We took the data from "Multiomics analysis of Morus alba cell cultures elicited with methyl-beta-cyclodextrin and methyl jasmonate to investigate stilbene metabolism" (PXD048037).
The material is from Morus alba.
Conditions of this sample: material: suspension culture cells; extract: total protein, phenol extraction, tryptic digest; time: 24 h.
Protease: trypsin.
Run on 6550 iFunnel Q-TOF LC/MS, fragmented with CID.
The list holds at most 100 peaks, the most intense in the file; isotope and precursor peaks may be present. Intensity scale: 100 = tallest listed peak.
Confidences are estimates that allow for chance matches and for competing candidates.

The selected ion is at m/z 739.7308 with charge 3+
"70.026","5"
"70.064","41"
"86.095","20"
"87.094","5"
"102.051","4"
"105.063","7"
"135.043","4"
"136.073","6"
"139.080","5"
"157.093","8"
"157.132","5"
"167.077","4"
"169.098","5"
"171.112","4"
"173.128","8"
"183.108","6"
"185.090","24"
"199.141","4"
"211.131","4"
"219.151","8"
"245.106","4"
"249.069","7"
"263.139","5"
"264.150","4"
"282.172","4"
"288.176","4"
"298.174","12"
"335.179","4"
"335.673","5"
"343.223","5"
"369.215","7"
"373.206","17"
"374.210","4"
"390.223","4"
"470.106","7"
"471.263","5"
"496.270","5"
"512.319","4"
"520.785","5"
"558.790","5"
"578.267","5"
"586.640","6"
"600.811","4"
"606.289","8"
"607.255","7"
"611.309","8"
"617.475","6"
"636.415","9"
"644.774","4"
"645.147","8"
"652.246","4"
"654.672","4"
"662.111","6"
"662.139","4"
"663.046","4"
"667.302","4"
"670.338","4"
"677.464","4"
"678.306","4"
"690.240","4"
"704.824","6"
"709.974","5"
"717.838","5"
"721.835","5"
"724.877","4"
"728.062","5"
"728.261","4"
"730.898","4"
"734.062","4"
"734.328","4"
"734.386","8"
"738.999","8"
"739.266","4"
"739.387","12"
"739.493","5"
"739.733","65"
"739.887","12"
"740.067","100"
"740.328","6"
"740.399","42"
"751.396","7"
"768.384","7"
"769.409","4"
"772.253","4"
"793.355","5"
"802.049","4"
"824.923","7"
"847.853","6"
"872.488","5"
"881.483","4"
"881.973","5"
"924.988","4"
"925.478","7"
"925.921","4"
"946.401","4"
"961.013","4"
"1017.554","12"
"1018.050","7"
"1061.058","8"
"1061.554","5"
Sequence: PSLASILLNSHTDVVPAEPEK (confidence 0.98)
PTMs: none
Monoisotopic mass: 2216.1689 Da
Precursor mass error: +0.8 ppm
Intensity explained: 22%
Backbone bonds with an ion: 10 of 20
Order not fixed by the main ion series: P1-S2, L8-S10, H11-V14, P16-E18, P19-K21
Marked peaks:
70.064,imm P
86.095,imm L/I
185.090,b2
298.174,b3
335.673,y6 2+
369.215,b4
373.206,y3
374.210,y3 13C
611.309,y11 2+
670.338,y6
724.877,b14 2+
734.062,parent-NH3 3+
751.396,y7-H2O
768.384,y14 2+
769.409,y7
824.923,y15 2+
881.483,y16 2+
924.988,y17 2+